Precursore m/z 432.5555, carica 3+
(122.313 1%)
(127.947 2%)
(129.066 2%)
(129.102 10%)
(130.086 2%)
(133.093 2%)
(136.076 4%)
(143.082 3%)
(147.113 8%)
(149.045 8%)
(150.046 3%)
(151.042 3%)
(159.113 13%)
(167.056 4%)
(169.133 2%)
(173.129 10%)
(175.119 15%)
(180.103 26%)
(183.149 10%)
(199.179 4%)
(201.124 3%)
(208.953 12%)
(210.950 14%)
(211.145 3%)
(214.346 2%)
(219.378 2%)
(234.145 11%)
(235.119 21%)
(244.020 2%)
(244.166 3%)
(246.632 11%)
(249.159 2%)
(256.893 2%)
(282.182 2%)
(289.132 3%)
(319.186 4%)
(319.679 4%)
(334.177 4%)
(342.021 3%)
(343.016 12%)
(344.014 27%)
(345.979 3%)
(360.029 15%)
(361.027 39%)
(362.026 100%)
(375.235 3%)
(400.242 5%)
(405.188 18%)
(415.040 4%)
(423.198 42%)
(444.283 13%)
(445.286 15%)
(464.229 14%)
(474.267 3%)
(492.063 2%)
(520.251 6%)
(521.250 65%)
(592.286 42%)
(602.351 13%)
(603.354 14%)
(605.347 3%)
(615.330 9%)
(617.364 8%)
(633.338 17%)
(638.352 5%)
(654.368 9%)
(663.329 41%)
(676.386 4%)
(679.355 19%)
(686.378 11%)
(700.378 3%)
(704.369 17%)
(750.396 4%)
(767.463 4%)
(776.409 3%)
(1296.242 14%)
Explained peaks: y1 = 175.119, y4 = 464.229, y5 = 521.250, y6 = 592.286, y7 = 663.329, y8 = 776.409, b2 = 235.119, b4 = 423.198, b5 = 520.251, b6 = 633.338, b7 = 704.369, y2-NH3 = 289.132, b4-H2O = 405.188, b6-H2O = 615.330, int. PLA = 282.182
Top candidate: HPSTPLAAGGTMR [0.99]
PTMs: none
Precursor error: -0.4 ppm
Matched intensity: 36%
Protein match: LOW QUALITY PROTEIN: patronin-like (LOC113493110, A0A7E5VEM0)
Residues: 1474-1486
Taxon: Trichoplusia ni
Residues whose order the peaks leave open: H1-P2, S3-T4, G10-M12

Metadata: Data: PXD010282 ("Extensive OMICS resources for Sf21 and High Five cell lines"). The study's record names Spodoptera frugiperda and Trichoplusia ni. Proteins were proteolysed with trypsin. The software merged each recognised isotope cluster into one peak at charge 1.